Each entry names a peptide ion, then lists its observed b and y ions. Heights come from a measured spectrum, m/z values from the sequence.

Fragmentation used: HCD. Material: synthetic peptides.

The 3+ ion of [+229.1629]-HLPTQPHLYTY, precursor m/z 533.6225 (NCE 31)
- 182.081; 41.0 y1
- 184.118; 3.0 b1(2+)
- 240.660; 4.0 b2(2+)
- 283.129; 21.0 y2
- 289.187; 3.0 b3(2+)
- 339.710; 4.0 b4(2+)
- 367.229; 57.0 b1
- 403.740; 14.0 b5(2+)
- 452.266; 6.0 b6(2+)
- 480.313; 74.0 b2
- 520.796; 100.0 b7(2+)
- 560.277; 4.0 y9(2+)
- 577.338; 39.0 b8(2+)
- 658.869; 19.0 b9(2+)
- 678.414; 9.0 b4
- 696.335; 3.0 y5
- 709.393; 5.0 b10(2+)
- 793.388; 15.0 y6
- 806.472; 40.0 b5
- 921.446; 3.0 y7
- 1022.494; 3.0 y8
- 1040.584; 2.0 b7
- 1119.547; 3.0 y9

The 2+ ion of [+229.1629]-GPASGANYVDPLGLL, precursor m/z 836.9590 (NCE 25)
- 245.186; 4.0 y2
- 302.207; 3.0 y3
- 455.282; 5.0 b3
- 512.344; 40.0 y5
- 542.314; 2.0 b4
- 599.335; 1.0 b5
- 627.371; 12.0 y6
- 670.372; 6.0 b6
- 726.440; 1.0 y7
- 784.415; 13.0 b7
- 947.478; 15.0 b8
- 1046.547; 52.0 b9
- 1161.574; 100.0 b10
- 1371.711; 7.0 b12
- 1428.732; 7.0 b13

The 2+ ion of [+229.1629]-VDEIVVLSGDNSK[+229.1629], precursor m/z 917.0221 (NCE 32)
- 329.239; 35.7 b1
- 376.276; 35.7 y1
- 444.266; 71.4 b2
- 463.308; 14.3 y2
- 573.308; 71.4 b3
- 577.351; 85.7 y3
- 686.392; 78.6 b4
- 692.378; 7.1 y4
- 749.399; 35.7 y5
- 785.461; 100.0 b5
- 836.431; 78.6 y6
- 884.529; 92.9 b6
- 949.515; 78.6 y7
- 997.613; 50.0 b7
- 1048.584; 64.3 y8
- 1084.645; 14.3 b8
- 1147.652; 50.0 y9
- 1256.694; 35.7 b10
- 1260.736; 28.6 y10
- 1389.779; 28.6 y11
- 1457.769; 7.1 b12
- 1504.806; 28.6 y12

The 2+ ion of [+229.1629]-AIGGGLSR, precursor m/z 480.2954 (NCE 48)
- 175.119; 100.0 y1
- 262.151; 9.0 y2
- 301.207; 73.0 b1
- 375.235; 4.0 y3
- 414.291; 21.0 b2
- 471.313; 19.0 b3
- 489.278; 4.0 y5
- 528.334; 40.0 b4
- 546.299; 17.0 y6
- 585.356; 82.0 b5
- 659.383; 10.0 y7
- 698.440; 4.0 b6

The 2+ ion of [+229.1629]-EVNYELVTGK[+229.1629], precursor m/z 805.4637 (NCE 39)
- 359.213; 100.0 b1
- 376.276; 26.0 y1
- 433.297; 50.0 y2
- 458.281; 46.0 b2
- 534.345; 83.0 y3
- 572.324; 57.0 b3
- 633.413; 41.0 y4
- 735.387; 31.0 b4
- 746.497; 34.0 y5
- 864.430; 92.0 b5
- 875.540; 22.0 y6
- 977.514; 62.0 b6
- 1038.603; 16.0 y7
- 1076.583; 36.0 b7
- 1152.646; 20.0 y8
- 1177.630; 10.0 b8
- 1234.652; 4.0 b9
- 1251.715; 17.0 y9

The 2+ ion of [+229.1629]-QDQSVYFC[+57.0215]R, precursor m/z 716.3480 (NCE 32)
- 175.119; 78.0 y1
- 335.150; 9.0 y2
- 358.229; 34.0 b1
- 473.256; 91.0 b2
- 482.218; 10.0 y3
- 601.314; 16.0 b3
- 645.281; 18.0 y4
- 688.346; 34.0 b4
- 744.350; 11.0 y5
- 787.415; 69.0 b5
- 831.382; 19.0 y6
- 950.478; 68.0 b6
- 959.440; 100.0 y7
- 1074.467; 43.0 y8
- 1097.547; 33.0 b7
- 1257.577; 26.0 b8

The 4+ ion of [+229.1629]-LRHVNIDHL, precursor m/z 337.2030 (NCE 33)
- 132.102; 12.0 y1
- 212.810; 18.0 b3(3+)
- 249.140; 2.0 y4(2+)
- 250.181; 65.0 b2(2+)
- 269.161; 41.0 y2
- 283.847; 11.0 b5(3+)
- 318.711; 100.0 b3(2+)
- 343.254; 13.0 b1
- 368.245; 23.0 b4(2+)
- 384.188; 36.0 y3
- 425.266; 66.0 b5(2+)
- 481.809; 5.0 b6(2+)
- 497.272; 7.0 y4
- 499.355; 78.0 b2
- 539.322; 35.0 b7(2+)
- 611.315; 6.0 y5
- 636.414; 5.0 b3
- 849.526; 2.0 b5

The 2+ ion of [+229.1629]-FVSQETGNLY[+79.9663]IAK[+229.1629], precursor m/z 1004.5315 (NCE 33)
- 376.276; 100.0 y1
- 377.239; 79.0 b1
- 447.313; 79.0 y2
- 476.307; 87.0 b2
- 560.397; 44.0 y3
- 563.339; 44.0 b3
- 691.398; 37.0 b4
- 803.427; 27.0 y4
- 820.440; 51.0 b5
- 916.511; 19.0 y5
- 921.488; 32.0 b6
- 978.509; 13.0 b7
- 1030.554; 10.0 y6
- 1087.575; 34.0 y7
- 1092.552; 26.0 b8
- 1188.623; 36.0 y8
- 1205.636; 21.0 b9
- 1317.665; 12.0 y9
- 1448.666; 15.0 b10
- 1532.756; 28.0 y11
- 1561.750; 12.0 b11
- 1631.824; 16.0 y12
- 1632.787; 17.0 b12

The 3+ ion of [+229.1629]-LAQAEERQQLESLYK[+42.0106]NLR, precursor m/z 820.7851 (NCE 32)
- 175.119; 56.0 y1
- 288.203; 11.0 y2
- 343.254; 57.0 b1
- 402.246; 12.0 y3
- 414.291; 23.0 b2
- 514.290; 34.0 b7(2+)
- 542.350; 22.0 b3
- 572.352; 12.0 y4
- 578.320; 9.0 b8(2+)
- 613.387; 23.0 b4
- 642.349; 15.0 b9(2+)
- 698.891; 9.0 b10(2+)
- 735.415; 18.0 y5
- 742.430; 90.0 b5
- 763.412; 41.0 b11(2+)
- 795.442; 34.0 y12(2+)
- 806.928; 25.0 b12(2+)
- 848.499; 11.0 y6
- 859.963; 100.0 y13(2+)
- 863.470; 21.0 b13(2+)
- 871.472; 25.0 b6
- 935.531; 30.0 y7
- 945.002; 21.0 b14(2+)
- 960.003; 7.0 y15(2+)
- 1024.032; 10.0 y16(2+)
- 1030.055; 12.0 b15(2+)
- 1059.551; 26.0 y17(2+)
- 1064.573; 20.0 y8
- 1087.076; 8.0 b16(2+)
- 1143.618; 9.0 b17(2+)
- 1305.716; 8.0 y10
- 1433.775; 6.0 y11

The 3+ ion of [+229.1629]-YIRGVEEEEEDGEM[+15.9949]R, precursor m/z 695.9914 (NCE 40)
- 175.119; 96.0 y1
- 322.154; 26.0 y2
- 331.713; 28.0 b3(2+)
- 360.224; 14.0 b4(2+)
- 393.234; 42.0 b1
- 409.758; 12.0 b5(2+)
- 474.279; 52.0 b6(2+)
- 506.318; 34.0 b2
- 508.218; 20.0 y4
- 538.801; 54.0 b7(2+)
- 603.322; 50.0 b8(2+)
- 667.843; 56.0 b9(2+)
- 732.364; 36.0 b10(2+)
- 789.878; 100.0 b11(2+)
- 818.389; 48.0 b12(2+)
- 882.910; 36.0 b13(2+)

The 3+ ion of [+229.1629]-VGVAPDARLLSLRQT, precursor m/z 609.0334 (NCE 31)
- 329.239; 2.0 b1
- 485.328; 3.0 b3
- 529.327; 100.0 y9(2+)
- 556.366; 5.0 b4
- 604.341; 2.0 y5
- 611.379; 1.0 b10(2+)
- 717.425; 1.0 y6
- 748.931; 3.0 y14(2+)
- 768.445; 34.0 b6
- 830.509; 2.0 y7

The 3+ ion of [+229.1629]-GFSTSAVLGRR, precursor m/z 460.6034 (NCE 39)
- 166.114; 1.0 y2(2+)
- 175.119; 100.0 y1
- 194.624; 3.0 y3(2+)
- 251.166; 17.0 y4(2+)
- 287.192; 15.0 b1
- 300.701; 16.0 y5(2+)
- 331.220; 3.0 y2
- 336.219; 10.0 y6(2+)
- 379.735; 9.0 y7(2+)
- 388.242; 28.0 y3
- 430.259; 5.0 y8(2+)
- 434.260; 36.0 b2
- 473.775; 8.0 y9(2+)
- 501.326; 28.0 y4
- 521.292; 33.0 b3
- 547.309; 6.0 y10(2+)
- 600.394; 9.0 y5
- 603.346; 12.0 b10(2+)
- 622.340; 23.0 b4
- 671.431; 5.0 y6
- 709.372; 35.0 b5
- 758.463; 5.0 y7
- 780.409; 32.0 b6
- 859.511; 1.0 y8
- 879.477; 7.0 b7
- 946.543; 1.0 y9
- 992.561; 1.0 b8
- 1049.583; 1.0 b9

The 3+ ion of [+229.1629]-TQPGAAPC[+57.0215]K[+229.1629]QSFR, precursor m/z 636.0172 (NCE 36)
- 175.119; 54.0 y1
- 322.187; 6.0 y2
- 331.218; 33.0 b1
- 409.219; 4.0 y3
- 459.276; 57.0 b2
- 537.278; 8.0 y4
- 576.313; 38.0 y7(2+)
- 611.832; 12.0 y8(2+)
- 613.351; 22.0 b4
- 675.861; 9.0 y10(2+)
- 684.388; 36.0 b5
- 685.387; 18.0 b9(2+)
- 724.388; 100.0 y11(2+)
- 755.425; 31.0 b6
- 788.417; 16.0 y12(2+)
- 792.932; 10.0 b11(2+)
- 852.478; 8.0 b7
- 866.466; 22.0 b12(2+)
- 1151.619; 31.0 y7
- 1222.656; 7.0 y8
- 1293.693; 9.0 y9
- 1350.715; 5.0 y10
- 1447.768; 13.0 y11

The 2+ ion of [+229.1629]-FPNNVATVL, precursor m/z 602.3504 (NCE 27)
- 132.102; 3.7 y1
- 231.170; 33.3 y2
- 332.218; 7.4 y3
- 377.239; 9.3 b1
- 403.255; 5.6 y4
- 588.334; 9.3 b3
- 702.377; 100.0 b4
- 801.446; 37.0 b5
- 872.483; 46.3 b6
- 973.530; 42.6 b7
- 1072.599; 1.9 b8